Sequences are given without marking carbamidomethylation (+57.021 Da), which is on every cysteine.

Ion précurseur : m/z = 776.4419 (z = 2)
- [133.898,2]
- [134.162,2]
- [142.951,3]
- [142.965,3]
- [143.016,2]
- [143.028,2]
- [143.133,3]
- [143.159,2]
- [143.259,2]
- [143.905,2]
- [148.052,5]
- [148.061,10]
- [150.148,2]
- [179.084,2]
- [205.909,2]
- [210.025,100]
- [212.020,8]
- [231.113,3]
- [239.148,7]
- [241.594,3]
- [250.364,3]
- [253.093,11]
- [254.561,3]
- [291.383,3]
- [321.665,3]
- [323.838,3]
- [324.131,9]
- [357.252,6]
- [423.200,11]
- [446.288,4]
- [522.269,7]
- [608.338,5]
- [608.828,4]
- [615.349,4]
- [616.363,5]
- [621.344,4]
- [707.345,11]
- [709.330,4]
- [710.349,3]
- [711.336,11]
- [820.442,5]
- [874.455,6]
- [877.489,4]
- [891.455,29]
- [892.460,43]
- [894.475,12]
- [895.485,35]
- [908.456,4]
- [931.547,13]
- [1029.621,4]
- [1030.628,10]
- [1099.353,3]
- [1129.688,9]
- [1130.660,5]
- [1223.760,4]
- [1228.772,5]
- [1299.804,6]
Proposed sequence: DHAVVVGVYR[Label:13C(6)15N(4)]PPPK[Label:13C(6)15N(2)]
P(correct): 0.65
Also possible: other - 0.35
Precursor neutral mass: 1550.869 Da
Annotation: 446.288 -> y4 | 931.547 -> y8 | 1030.628 -> y9 | 1129.688 -> y10 | 1228.772 -> y11 | 1299.804 -> y12 | 253.093 -> b2 | 324.131 -> b3 | 423.200 -> b4 | 522.269 -> b5 | 621.344 -> b6

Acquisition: Taxonomy: Homo sapiens. Triplex SILAC HEK293T, PP7-tagged RNA baits captured with PCP-3xFLAG on M2 FLAG beads; on-bead DTT reduction and trypsin digestion; 50 cm PepMap C18 nano-LC, 180 min gradient; Orbitrap Fusion. Recorded for this sample: strain: HEK293T; material: cells; extract: FLAG pull-down of PP7-tagged RNA. Enzyme used for proteolysis: trypsin. The fragmentation method was HCD, and the measurements were made on Orbitrap Fusion.